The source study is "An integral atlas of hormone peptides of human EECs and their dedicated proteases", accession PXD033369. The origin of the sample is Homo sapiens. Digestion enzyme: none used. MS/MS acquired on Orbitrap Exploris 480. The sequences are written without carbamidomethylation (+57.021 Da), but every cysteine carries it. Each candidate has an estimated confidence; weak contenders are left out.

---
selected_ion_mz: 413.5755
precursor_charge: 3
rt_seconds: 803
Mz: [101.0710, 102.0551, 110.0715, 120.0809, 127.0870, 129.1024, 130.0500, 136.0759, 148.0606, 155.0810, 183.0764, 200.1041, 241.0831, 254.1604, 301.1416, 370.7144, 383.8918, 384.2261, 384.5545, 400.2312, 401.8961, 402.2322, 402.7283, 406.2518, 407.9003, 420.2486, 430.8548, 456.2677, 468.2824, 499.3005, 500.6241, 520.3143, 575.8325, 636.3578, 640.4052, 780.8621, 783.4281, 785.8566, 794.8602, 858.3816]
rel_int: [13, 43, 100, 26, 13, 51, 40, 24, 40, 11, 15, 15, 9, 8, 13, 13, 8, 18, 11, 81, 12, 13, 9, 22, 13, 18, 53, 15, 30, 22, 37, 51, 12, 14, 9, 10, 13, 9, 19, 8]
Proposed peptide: AQKKFHVPRQ
Assignment confidence: 0.99
PTMs: none | Elemental formula: C56H91N19O13 | Monoisotopic mass: 1237.7044 Da | Precursor mass error: +0.2 ppm | Bond coverage: 6 of 9 | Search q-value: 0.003 | Species: Homo sapiens | Precursor neutral mass: 1237.705 Da
Ions assigned:
y3+: 400.2312
y4+: 499.3005
y5+: 636.3578
y6+: 783.4281
y7++: 456.2677
y8++: 520.3143
b2+: 200.1041
b6++: 370.7144
b7++: 420.2486
y1-NH3+: 130.0500
y9-NH3++: 575.8325
b2-NH3+: 183.0764
precursor-NH3+++: 407.9003
internal-PR: 254.1604
Imm-Q: 101.0710
Imm-H: 110.0715
Imm-F: 120.0809